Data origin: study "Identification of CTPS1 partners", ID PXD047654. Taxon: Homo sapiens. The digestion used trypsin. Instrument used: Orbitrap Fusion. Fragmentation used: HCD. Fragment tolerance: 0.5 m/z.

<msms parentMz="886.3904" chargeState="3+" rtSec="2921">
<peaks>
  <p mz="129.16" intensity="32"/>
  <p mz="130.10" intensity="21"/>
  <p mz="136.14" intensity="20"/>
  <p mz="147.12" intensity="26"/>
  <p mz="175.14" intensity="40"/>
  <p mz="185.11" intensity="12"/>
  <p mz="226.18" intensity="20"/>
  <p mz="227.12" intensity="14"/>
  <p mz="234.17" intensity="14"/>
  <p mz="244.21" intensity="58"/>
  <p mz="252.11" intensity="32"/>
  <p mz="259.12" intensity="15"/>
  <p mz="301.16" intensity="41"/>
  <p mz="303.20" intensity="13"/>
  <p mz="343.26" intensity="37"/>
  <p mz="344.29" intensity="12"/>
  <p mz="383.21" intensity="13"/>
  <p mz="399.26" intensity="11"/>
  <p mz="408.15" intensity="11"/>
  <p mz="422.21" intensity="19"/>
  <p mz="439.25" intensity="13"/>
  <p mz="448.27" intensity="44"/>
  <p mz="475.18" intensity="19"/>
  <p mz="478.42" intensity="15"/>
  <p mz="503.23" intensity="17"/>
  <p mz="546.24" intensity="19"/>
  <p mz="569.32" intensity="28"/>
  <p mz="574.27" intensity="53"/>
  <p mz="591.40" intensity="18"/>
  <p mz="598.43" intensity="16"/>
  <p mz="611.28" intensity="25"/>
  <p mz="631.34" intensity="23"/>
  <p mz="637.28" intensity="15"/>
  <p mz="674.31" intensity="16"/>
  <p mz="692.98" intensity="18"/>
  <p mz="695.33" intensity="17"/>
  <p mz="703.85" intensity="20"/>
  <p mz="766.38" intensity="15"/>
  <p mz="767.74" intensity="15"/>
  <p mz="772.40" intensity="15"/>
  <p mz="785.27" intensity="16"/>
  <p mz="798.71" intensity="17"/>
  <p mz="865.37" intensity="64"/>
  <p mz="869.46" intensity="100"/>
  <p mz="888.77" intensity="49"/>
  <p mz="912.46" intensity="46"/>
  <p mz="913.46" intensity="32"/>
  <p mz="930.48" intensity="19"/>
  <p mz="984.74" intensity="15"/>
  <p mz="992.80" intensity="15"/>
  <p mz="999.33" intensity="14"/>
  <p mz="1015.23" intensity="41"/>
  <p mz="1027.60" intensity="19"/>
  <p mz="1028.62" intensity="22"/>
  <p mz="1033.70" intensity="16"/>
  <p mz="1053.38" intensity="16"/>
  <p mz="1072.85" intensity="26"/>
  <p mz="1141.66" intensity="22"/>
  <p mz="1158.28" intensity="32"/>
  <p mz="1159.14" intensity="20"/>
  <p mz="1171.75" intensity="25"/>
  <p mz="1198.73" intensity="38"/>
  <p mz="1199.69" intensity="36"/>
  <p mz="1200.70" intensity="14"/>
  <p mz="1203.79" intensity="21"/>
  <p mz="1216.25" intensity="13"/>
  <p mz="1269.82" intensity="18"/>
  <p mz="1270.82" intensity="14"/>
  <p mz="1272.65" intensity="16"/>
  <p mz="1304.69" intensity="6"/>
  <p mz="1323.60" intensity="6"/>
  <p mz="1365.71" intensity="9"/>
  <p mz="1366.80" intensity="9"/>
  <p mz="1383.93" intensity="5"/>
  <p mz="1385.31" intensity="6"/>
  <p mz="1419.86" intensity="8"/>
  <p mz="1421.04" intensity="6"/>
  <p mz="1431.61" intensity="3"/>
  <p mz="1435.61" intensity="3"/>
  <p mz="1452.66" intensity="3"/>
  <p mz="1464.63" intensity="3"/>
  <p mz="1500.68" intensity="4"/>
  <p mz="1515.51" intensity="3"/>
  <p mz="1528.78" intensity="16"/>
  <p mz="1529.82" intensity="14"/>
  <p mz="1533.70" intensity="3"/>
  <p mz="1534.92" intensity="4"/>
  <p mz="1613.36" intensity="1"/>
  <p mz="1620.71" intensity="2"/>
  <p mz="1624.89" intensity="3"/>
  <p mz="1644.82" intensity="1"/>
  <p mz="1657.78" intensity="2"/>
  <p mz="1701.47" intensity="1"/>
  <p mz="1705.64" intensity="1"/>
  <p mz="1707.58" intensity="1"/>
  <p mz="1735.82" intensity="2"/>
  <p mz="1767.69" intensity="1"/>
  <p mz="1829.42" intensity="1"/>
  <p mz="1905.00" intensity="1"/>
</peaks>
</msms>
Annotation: 147.12 is y1; 343.26 is y3; 766.38 is y7; 1027.60 is y10; 1272.65 is y12; 637.28 is y12++; 1419.86 is y13; 1533.70 is y14; 767.74 is y14++; 1015.23 is y19++; 1072.85 is y20++; 1203.79 is y22++; 252.11 is b3; 399.26 is b4; 1385.31 is b13; 1053.38 is b20++; 1158.28 is b22++; 772.40 is b22+++; 129.16 is y1-H2O; 439.25 is y4-NH3; 1141.66 is y11-NH3; 234.17 is b3-H2O; 136.14 is Imm-Y; 1421.04 is y13 iso1
Potential peptides:
1. GGHM(+15.99)DDGGYSMNFNMSSSRGPLPVK [90%]
2. GGHM(+15.99)DDGGYSMNFNMSSSRGPLVPK [5%]
Mods: oxidation on M4 | Mass error: +1.0 ppm | Share of listed intensity explained: 26% | Cleavages seen: 12 of 24 | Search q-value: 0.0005 | Measured neutral mass: 2656.149 Da | Order not shown by the fragments: G1-H3, G7-M11, N14-M15, R19-G20, P21-L22, P23-V24